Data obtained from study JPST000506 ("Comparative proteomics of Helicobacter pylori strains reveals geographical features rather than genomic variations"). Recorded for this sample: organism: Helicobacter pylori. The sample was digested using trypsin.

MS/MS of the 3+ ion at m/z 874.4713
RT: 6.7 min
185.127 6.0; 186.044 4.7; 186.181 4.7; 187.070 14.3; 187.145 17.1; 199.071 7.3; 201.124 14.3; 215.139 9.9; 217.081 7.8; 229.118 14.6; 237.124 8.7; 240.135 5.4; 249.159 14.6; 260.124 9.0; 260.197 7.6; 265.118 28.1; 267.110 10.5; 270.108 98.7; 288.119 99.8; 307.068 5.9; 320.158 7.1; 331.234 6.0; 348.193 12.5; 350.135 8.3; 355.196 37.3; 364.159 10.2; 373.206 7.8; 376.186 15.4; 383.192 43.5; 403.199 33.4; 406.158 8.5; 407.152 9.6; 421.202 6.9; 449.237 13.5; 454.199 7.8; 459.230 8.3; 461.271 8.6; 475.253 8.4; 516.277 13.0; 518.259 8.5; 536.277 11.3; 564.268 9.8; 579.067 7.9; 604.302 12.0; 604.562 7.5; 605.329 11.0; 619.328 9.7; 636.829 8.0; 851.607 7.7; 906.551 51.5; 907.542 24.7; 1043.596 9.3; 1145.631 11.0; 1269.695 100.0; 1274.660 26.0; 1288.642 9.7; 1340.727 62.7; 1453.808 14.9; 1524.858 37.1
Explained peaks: y2 260.197 | y3 331.234 | y8 906.551 | y9 1043.596 | y11 1269.695 | y12 1340.727 | y13 1453.808 | y14 1524.858 | b2 187.070 | b3 288.119 | b5 564.268 | b3-H2O 270.108 | b4-H2O 383.192 | a3 260.124 | a5 536.277 | internal IA 185.127 | internal TI-CO 187.145 | internal DT-H2O 199.071 | internal VT 201.124 | internal TI 215.139 | internal DT 217.081 | internal VE 229.118 | internal TY-CO 237.124 | internal TY 265.118 | internal EH 267.110 | internal YGV 320.158 | internal YIA 348.193 | internal PEH 364.159 | internal YGVT 421.202 | internal TYIA 449.237 | internal YIAI 461.271 | y8 13C 907.542
Best hit: ADTIYGVTYIAIAPEHPLVEHAIK
Posterior probability: 90%
Next best: none
Modifications: none | Molecular formula: C122H189N29O35 | Theoretical neutral mass: 2620.3901 Da | Error: +0.8 ppm | Share of listed intensity explained: 71% | Cleavages seen: 11 of 23 | From protein: Leucine--tRNA ligase (leuS, P56457) | Neutral mass: 2620.392 Da | Order not fixed by the main ion series: A1-D2, I4-Y5, G6-I10, P14-E15, P17-H21, I23-K24